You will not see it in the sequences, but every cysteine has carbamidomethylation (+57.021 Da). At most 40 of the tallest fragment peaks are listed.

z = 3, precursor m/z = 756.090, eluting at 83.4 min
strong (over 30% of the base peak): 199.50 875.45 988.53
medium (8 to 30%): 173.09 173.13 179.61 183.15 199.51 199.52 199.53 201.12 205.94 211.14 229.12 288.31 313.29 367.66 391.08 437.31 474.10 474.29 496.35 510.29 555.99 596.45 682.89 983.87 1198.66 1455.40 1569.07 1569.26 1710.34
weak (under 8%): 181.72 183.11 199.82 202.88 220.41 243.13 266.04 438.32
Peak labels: 474.29 [y4]; 875.45 [y8]; 988.53 [y9]; 1198.66 [y11]; 201.12 [b2]; 183.11 [b2-H2O]; 510.29 [b5-H2O]; 173.13 [a2]
Call: LSVVELAELNPLLGSQEDVLK
Conf.: fairly confident, 90%
Elemental formula: C101H172N24O34 | Calculated monoisotopic mass: 2265.2468 Da | Explained intensity: 39% | Backbone bonds with an ion: 5 of 20 | Taxon: Schistosoma mansoni

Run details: Sample from Schistosoma mansoni. Experimental condition: material: esophageal fragment; time: adult, 45 days after mouse infection. Enzyme used for proteolysis: trypsin.